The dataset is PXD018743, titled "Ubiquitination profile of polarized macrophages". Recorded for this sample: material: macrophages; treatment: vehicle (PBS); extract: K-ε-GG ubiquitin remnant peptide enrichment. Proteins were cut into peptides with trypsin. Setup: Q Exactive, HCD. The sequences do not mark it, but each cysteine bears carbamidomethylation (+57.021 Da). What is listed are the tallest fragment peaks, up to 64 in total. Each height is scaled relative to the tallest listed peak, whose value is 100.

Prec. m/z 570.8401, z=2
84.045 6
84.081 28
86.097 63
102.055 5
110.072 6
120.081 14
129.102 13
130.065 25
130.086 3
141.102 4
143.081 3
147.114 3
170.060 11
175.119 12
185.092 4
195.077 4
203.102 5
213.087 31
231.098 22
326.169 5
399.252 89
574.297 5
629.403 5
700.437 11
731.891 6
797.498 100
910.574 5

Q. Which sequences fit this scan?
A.
#1 ETIPAK(gg)LVR (99%)

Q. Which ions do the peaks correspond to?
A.
797.498 → y6
399.252 → y6^2+
86.097 → immonium L/I
213.087 → b2-H2O
231.098 → b2
175.119 → y1
700.437 → y5
84.045 → immonium E-H2O
102.055 → a1
629.403 → y4
326.169 → b3-H2O
203.102 → a2
910.574 → y7